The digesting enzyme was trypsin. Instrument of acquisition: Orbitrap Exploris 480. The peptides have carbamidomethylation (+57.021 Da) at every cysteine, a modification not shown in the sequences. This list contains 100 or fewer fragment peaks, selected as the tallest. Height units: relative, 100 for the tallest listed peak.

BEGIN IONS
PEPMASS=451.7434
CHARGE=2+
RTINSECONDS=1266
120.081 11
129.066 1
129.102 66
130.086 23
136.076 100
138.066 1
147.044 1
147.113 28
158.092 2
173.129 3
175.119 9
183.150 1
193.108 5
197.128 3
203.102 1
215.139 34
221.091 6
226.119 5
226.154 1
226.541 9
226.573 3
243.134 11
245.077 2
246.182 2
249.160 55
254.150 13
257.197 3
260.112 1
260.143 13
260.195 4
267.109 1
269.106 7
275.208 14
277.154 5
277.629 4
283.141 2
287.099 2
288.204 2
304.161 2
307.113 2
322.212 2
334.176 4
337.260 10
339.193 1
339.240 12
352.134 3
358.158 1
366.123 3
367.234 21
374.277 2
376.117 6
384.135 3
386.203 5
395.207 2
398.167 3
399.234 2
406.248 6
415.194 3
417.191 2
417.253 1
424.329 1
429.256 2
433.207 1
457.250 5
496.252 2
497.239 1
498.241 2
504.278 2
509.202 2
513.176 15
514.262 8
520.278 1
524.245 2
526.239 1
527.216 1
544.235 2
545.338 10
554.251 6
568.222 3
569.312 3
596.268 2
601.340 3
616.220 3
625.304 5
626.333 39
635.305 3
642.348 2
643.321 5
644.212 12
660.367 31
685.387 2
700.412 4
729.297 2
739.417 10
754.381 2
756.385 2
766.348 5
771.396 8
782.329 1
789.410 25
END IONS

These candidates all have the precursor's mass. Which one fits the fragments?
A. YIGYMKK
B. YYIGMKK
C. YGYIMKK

A, YIGYMKK. Series b and y, matched ions: 9 for A, 6 for B and 7 for C.

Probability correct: 0.99
Assigned peaks: 129.102: y1-H2O, 130.086: y1-NH3, 136.076: Imm-Y, 147.113: y1, 249.160: a2, 257.197: y2-H2O, 275.208: y2, 277.154: b2, 334.176: b3, 352.134: int GYM, 406.248: y3, 497.239: b4, 569.312: y4, 626.333: y5, 739.417: y6
Another precursor seems to contribute: HMDEMIK, charge 2, m/z 452.21; its peaks: 260.195: y2, 269.106: b2, 384.135: b3, 513.176: b4, 520.278: y4, 635.305: y5, 644.212: b5, 766.348: y6